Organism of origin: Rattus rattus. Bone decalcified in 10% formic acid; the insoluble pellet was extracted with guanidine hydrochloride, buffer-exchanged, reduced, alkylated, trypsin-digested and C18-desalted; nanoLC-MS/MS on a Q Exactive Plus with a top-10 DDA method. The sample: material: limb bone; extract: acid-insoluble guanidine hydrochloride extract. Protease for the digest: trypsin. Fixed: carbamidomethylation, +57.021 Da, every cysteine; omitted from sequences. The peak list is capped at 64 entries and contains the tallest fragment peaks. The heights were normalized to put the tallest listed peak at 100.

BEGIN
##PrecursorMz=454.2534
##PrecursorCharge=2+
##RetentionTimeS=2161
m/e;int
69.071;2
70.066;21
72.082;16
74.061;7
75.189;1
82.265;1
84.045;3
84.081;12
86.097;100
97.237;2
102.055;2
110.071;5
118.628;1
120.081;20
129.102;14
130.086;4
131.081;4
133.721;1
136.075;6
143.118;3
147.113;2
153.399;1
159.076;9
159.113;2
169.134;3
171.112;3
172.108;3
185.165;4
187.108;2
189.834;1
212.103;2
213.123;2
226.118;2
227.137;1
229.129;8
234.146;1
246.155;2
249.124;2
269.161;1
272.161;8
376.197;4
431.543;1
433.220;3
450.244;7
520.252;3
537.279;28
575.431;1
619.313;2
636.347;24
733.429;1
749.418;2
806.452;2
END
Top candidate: TGLQHLAPA 0.95
Mods: none
Elemental formula: C40H66N12O12
Theoretical neutral mass: 906.4923 Da
Error: -0.1 ppm
Bond coverage: 5 of 8
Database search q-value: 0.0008
Protein match: Diacylglycerol kinase iota (Dgki, F1MAB7)
Protein positions: 135-143
Order not fixed by the main ion series: Q4-H5, L6-A7, P8-A9
Assigned peaks: 187.108 is y2, 636.347 is y6, 806.452 is y8, 159.076 is b2, 272.161 is b3, 537.279 is b5, 520.252 is b5-NH3, 74.061 is a1, 131.081 is a2, 143.118 is GL-CO internal, 171.112 is GL internal, 450.244 is QHLA internal, 70.066 is immonium P, 84.045 is immonium Q-NH3, 86.097 is immonium L/I, 110.071 is immonium H